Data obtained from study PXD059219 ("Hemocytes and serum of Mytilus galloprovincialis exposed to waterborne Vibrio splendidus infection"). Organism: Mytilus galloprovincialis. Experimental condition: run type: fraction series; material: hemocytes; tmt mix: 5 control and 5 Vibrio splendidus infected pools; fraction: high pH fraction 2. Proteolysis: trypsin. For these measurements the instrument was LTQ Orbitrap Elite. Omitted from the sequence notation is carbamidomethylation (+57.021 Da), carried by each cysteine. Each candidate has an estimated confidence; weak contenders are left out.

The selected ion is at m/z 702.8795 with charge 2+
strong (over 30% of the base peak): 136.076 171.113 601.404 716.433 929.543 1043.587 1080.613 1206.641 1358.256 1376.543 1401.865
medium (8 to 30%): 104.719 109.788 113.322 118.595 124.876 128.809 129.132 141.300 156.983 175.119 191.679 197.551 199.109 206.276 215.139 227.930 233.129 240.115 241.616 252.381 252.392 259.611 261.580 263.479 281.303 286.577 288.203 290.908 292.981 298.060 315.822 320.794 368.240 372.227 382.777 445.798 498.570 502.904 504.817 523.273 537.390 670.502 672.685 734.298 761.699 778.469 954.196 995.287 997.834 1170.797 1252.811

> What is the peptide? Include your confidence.
1. TPYNNVDLVTIR, 0.99

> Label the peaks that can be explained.
136.076 -> immonium Y, 171.113 -> a2, 175.119 -> y1, 199.109 -> b2, 288.203 -> y2, 372.227 -> y3-17, 601.404 -> y5, 716.433 -> y6, 929.543 -> y8, 1043.587 -> y9, 1206.641 -> y10

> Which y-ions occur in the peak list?
y1, y2, y5, y6, y8, y9 and y10.

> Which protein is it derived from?
Isocitrate dehydrogenase [NAD] subunit, mitochondrial (MGAL_10B075138, A0A8B6CIE6), residues 136 to 147.